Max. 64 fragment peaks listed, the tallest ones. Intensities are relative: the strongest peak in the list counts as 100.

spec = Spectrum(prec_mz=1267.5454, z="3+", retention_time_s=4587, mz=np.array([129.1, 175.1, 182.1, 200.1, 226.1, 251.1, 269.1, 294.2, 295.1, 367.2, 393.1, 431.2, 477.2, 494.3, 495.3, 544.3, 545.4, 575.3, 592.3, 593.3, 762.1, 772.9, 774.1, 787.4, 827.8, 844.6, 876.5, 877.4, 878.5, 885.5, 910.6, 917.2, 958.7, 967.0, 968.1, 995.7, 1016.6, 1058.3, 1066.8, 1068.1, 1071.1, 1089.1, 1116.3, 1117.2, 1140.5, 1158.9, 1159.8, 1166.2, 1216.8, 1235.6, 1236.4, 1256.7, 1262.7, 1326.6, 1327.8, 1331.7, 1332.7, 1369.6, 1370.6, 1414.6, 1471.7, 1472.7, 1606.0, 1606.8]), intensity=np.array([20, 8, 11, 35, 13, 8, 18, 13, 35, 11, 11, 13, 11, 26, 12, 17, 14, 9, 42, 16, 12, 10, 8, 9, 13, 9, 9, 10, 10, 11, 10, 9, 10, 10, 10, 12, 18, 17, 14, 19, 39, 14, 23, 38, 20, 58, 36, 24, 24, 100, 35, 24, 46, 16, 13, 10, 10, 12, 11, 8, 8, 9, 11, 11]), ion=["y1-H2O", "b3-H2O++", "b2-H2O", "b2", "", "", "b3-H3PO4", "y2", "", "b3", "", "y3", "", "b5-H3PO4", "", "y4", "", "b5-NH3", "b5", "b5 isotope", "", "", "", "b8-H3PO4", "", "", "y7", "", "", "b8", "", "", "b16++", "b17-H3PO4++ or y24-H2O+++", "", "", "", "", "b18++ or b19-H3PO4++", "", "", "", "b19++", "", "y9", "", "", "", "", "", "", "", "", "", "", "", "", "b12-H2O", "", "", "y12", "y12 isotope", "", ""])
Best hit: AKS(+79.97)PQPPVEEEDEHFDDTVVCLDTYNCDLHFK
Conf.: 0.98
Modifications: phosphorylation on S3; Theoretical neutral mass: 3799.6059 Da; Precursor error: +2.2 ppm; Matched intensity: 32%; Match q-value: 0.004; Protein match: Heterogeneous nuclear ribonucleoprotein U (Hnrnpu, Q8VEK3); Species: Mus musculus; Residues the ladder does not order: A1-K2, P4-Q5, P6-V8, E9-D16, D17-V19, C21-D23, T24-Y25, N26-D28, F31-K32

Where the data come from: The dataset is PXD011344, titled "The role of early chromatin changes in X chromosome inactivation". The sample derives from Mus musculus. Sample conditions: strain: TX1072 female embryonic stem cell line or derived clone; material: embryonic stem cell nuclear extract; extract: anti-FLAG immunoprecipitation, on-bead digest. The proteins were cleaved with trypsin. Instrument and fragmentation method: Orbitrap Fusion, HCD. MS2 resolution: low (0.5 m/z tolerance).